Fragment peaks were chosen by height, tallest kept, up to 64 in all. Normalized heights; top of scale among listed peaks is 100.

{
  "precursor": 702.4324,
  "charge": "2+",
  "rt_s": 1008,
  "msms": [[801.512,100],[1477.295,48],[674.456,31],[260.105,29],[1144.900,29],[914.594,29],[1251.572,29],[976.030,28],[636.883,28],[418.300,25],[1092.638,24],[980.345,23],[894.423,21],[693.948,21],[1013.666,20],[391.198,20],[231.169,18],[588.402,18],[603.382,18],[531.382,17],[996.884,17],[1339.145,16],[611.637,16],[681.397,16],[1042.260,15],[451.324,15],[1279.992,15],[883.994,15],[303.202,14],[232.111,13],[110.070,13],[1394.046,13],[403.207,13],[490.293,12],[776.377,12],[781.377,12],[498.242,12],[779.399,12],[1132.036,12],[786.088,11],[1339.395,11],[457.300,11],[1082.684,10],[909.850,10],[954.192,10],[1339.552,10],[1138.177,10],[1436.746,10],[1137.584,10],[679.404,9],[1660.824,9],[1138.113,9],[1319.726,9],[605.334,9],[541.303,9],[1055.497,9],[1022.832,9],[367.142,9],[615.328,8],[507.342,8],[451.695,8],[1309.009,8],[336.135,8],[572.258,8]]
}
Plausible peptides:
* [TMTpro]-LLGNVLVC[Carbamidomethyl]VL 0.99
Calculated monoisotopic mass: 1402.8542 Da | Error: -2.8 ppm | Explained intensity: 23% | Bonds covered: 7 of 9
Assigned peaks: 231.169 -> y2, 391.198 -> y3, 418.300 -> b1, 531.382 -> b2, 588.402 -> b3, 801.512 -> b5, 914.594 -> b6, 1013.666 -> b7

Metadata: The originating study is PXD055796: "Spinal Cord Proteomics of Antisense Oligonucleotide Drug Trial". The sample is from Homo sapiens. Recorded for this sample: run type: fraction series; material: spinal cord tissue; extract: high-pH reversed-phase peptide fraction; fraction: 43. Proteins were digested with trypsin. The instrument was Orbitrap Astral, and the fragmentation method was HCD.